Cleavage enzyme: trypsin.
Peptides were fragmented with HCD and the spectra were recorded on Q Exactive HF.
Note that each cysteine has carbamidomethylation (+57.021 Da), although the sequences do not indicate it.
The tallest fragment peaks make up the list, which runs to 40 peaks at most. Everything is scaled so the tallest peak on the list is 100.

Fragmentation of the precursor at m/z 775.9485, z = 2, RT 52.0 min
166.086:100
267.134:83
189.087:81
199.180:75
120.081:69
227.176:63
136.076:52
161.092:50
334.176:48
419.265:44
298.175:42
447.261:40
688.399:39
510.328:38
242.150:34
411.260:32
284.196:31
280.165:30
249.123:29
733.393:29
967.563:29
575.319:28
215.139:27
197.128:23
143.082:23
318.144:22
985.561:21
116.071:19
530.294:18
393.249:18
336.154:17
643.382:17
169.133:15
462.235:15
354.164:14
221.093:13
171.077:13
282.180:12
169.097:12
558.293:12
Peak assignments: 166.086 y1, 267.134 y2, 354.164 y3, 227.176 b2, 284.196 b3, 447.261 b4, 688.399 b6, 985.561 b9, 249.123 y2-H2O, 336.154 y3-H2O, 967.563 b9-H2O, 199.180 a2, 419.265 a4, 161.092 internal ST-CO, 169.133 internal PV-CO, 171.077 internal ST-H2O, 189.087 internal ST, 197.128 internal PV, 215.139 internal TL, 221.093 internal GY, 242.150 internal LQ, 280.165 internal PVT-H2O, 298.175 internal PVT, 334.176 internal LGY, 411.260 internal PVTL, 462.235 internal GYLQ, 510.328 internal PVTLV, 120.081 imm. F, 136.076 imm. Y
Plausible peptides:
#1 ILGYLQPVTLVSTF (confident)
Calculated mass: 1549.8756 Da
Share of listed intensity explained: 85%
Bonds covered: 8 of 13
Residues whose order the peaks leave open: L5-Q6, P7-T9, L10-V11